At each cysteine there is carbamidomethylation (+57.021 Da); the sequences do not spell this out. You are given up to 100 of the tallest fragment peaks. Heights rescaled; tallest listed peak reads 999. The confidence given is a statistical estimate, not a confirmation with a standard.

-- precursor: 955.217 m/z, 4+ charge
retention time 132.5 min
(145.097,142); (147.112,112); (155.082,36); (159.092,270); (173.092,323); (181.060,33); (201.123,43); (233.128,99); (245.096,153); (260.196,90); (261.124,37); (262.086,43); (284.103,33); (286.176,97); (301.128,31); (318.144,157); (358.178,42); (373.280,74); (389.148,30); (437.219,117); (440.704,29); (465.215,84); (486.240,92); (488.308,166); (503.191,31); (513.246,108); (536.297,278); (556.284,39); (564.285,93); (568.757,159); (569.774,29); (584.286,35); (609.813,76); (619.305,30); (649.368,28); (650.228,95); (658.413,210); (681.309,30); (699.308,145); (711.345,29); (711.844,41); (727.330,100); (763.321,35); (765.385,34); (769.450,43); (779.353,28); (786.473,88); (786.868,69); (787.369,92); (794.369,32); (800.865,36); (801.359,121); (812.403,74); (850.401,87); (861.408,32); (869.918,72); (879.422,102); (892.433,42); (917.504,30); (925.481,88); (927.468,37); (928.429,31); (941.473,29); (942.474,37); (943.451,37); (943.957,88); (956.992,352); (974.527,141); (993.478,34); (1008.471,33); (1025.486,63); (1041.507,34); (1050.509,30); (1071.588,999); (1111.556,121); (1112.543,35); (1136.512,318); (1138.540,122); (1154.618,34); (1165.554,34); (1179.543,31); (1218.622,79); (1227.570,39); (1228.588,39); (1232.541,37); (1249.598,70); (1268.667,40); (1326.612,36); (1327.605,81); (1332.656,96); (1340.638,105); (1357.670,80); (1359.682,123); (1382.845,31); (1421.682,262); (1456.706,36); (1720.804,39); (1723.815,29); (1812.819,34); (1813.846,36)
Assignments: {"y1 +K": 147.112, "y2 +L": 260.196, "y3 +L": 373.280, "y4 +D": 488.308, "y6 +GI": 658.413, "y7 +Q": 786.473, "y8 +M": 917.504, "y9 +G": 974.527, "y10 +P": 1071.588, "y10++": 536.297, "y11 +M(ox)": 1218.622, "y11++": 609.813, "y12 +N": 1332.656, "y15 +SDW": 1720.804, "b2 +TA": 173.092, "b3 +L": 286.176, "b14": 1421.682, "b14++": 711.345, "b17++ +PYG": 869.918, "b18++ +F": 943.451, "y7-NH3": 769.450, "y11-CH4SO": 1154.618, "y12-CH4SO": 1268.667, "b2-H2O": 155.082, "b17-NH3++": 861.408, "a2": 145.097, "int(IS)": 201.123, "int(PM(ox))": 245.096, "int(M(ox)I)": 261.124, "int(NM(ox))": 262.086, "int(WN)": 301.128, "int(PYG)": 318.144, "int(LPM(ox))": 358.178, "int(SDW)": 389.148, "int(PYGF)": 465.215, "int(PM(ox)IQ)": 486.240, "int(SDWN)": 503.191, "int(PYGFV)": 564.285, "int(PGMQGI)": 584.286, "Imm-W": 159.092, "b14++ M+1": 711.844}
Best candidate: TALPM(ox)IQAAHDAGQPYGFVISDWNM(ox)PGMQGIDLLK
P(correct): 0.99
PTMs: oxidation on M5 and oxidation on M25; Backbone bonds with an ion: 17 of 34; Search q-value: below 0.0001; Protein match: Response regulator (B9G79_09925, A0A1Z3N8R7); Species: Bdellovibrio bacteriovorus; Observed mass: 3816.839 Da; Residues the ladder does not order: T1-A2, P4-Q14, P15-G17, V19-I20, S21-W23, G30-I31
Probably mixed in: VPSTEDLDAIEGIDANDPSTYNGLFGR/3 at m/z 956.12, with y8 927.468, b9 928.429, b10 1041.507, y10 1111.556, b12 1227.570

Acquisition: Sample conditions: organism: Bdellovibrio bacteriovorus; material: cells; extract: whole cell extract; method: Q Exactive, HCD, 120 min gradient. The enzyme used for digestion was trypsin. Fragmentation type: HCD.